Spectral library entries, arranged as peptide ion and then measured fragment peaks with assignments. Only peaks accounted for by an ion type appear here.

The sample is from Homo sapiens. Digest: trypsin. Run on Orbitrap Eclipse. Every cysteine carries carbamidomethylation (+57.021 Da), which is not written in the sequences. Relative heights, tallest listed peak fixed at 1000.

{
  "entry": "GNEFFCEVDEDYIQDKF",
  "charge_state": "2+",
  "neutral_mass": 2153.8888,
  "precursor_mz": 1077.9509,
  "productMz": [120.080, 136.075, 155.045, 172.071, 244.093, 244.128, 249.122, 277.119, 277.155, 284.089, 290.078, 294.181, 301.114, 360.104, 389.150, 409.205, 431.154, 437.149, 448.182, 519.257, 520.239, 537.268, 650.354, 813.415, 928.441, 1057.483, 1172.515, 1271.566, 1400.622, 1560.648, 1707.716, 1854.794],
  "intensity": [334, 210, 195, 721, 186, 172, 121, 187, 230, 378, 156, 234, 983, 180, 161, 305, 208, 139, 225, 291, 365, 515, 294, 406, 198, 277, 828, 363, 564, 1000, 463, 189],
  "annotation": ["F immonium", "Y immonium", "b2-NH3", "b2", "int(NE)", "int(DK)", "int(EF-CO)", "int(EF)", "y2-NH3", "b3-NH3", "int(CE)", "y2", "b3", "int(DED)", "int(CEV)", "y3", "b4-NH3", "int(FCE)", "b4", "y4-H2O", "y4-NH3", "y4", "y5", "y6", "y7", "y8", "y9", "y10", "y11", "y12", "y13", "y14"]
}
How sure: high

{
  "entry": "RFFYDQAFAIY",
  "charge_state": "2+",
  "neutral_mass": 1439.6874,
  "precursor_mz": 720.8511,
  "productMz": [120.080, 136.075, 182.081, 185.127, 295.165, 429.201, 455.717, 464.720, 729.337, 857.400, 928.434, 1075.501, 1118.543, 1146.537, 1231.625, 1259.619],
  "intensity": [551, 128, 95, 51, 126, 103, 51, 193, 161, 229, 776, 284, 357, 1000, 78, 93],
  "annotation": ["F immonium", "Y immonium", "y1", "int(AI)", "y2", "b6^2+", "b7-H2O^2+", "b7^2+", "b5", "b6", "b7", "b8", "a9", "b9", "a10", "b10"]
}
How sure: high

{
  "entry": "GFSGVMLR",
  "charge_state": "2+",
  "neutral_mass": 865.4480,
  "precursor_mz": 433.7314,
  "productMz": [86.096, 104.053, 120.080, 175.119, 177.102, 205.097, 244.128, 271.176, 288.204, 375.172, 402.214, 419.243, 518.311, 575.333, 662.366],
  "intensity": [129, 43, 403, 124, 777, 148, 55, 53, 50, 42, 45, 229, 159, 299, 1000],
  "annotation": ["L/I immonium", "M immonium", "F immonium", "y1", "a2", "b2", "int(SGV)", "y2-NH3", "y2", "int(SGVM)", "y3-NH3", "y3", "y4", "y5", "y6"]
}
How sure: high

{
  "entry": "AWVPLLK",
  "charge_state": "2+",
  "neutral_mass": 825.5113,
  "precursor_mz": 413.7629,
  "productMz": [86.096, 129.102, 130.086, 147.113, 159.092, 230.128, 258.124, 260.197, 310.212, 324.230, 373.284, 423.298, 470.334, 569.404],
  "intensity": [199, 195, 90, 174, 95, 541, 717, 312, 161, 160, 98, 126, 1000, 688],
  "annotation": ["L/I immonium", "y1-H2O", "y1-NH3", "y1", "W immonium", "a2", "b2", "y2", "int(VPL)", "int(PLL)", "y3", "int(VPLL)", "y4", "y5"]
}
How sure: high